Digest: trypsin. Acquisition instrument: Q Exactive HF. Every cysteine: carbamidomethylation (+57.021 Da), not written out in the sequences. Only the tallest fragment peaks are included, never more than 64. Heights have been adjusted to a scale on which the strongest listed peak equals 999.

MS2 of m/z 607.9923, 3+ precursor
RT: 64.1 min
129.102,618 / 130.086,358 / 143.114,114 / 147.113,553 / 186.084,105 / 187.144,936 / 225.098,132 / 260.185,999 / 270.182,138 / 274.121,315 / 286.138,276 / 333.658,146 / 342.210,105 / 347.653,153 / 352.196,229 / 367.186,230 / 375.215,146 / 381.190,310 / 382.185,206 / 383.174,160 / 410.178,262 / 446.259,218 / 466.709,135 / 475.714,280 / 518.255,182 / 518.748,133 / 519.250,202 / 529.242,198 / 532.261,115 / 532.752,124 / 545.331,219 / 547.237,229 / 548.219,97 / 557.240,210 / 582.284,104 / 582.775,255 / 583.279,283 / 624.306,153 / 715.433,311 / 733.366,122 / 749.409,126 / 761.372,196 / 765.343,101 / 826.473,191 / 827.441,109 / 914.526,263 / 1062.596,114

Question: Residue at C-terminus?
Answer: That is lysine (K).

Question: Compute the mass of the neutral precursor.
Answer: From (m/z − 1.00728) × 3 we get 1820.955 Da.

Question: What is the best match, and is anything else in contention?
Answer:
1. TLHSGQHFAQGIVADLK (very strong, 99%)

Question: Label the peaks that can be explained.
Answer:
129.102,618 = y1-H2O / 130.086,358 = y1-NH3 / 143.114,114 = ? / 147.113,553 = y1 / 186.084,105 = ? / 187.144,936 = a2 / 225.098,132 = ? / 260.185,999 = ? / 270.182,138 = int(GIV) / 274.121,315 = ? / 286.138,276 = int(VAD) / 333.658,146 = ? / 342.210,105 = ? / 347.653,153 = ? / 352.196,229 = b3 / 367.186,230 = ? / 375.215,146 = ? / 381.190,310 = b7++ / 382.185,206 = ? / 383.174,160 = ? / 410.178,262 = int(HSGQ) / 446.259,218 = y4 / 466.709,135 = ? / 475.714,280 = ? / 518.255,182 = ? / 518.748,133 = ? / 519.250,202 = ? / 529.242,198 = ? / 532.261,115 = ? / 532.752,124 = ? / 545.331,219 = y5 / 547.237,229 = ? / 548.219,97 = ? / 557.240,210 = ? / 582.284,104 = ? / 582.775,255 = b11++ / 583.279,283 = b11++ iso1 / 624.306,153 = b6 / 715.433,311 = y7 / 733.366,122 = a7 / 749.409,126 = ? / 761.372,196 = b7 / 765.343,101 = ? / 826.473,191 = y8-NH3 / 827.441,109 = ? / 914.526,263 = y9 / 1062.596,114 = ?

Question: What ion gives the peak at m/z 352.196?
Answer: It is b3 at m/z 352.196: the first 3 residues (TLH), charge 1+.

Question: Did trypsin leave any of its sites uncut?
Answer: There are none.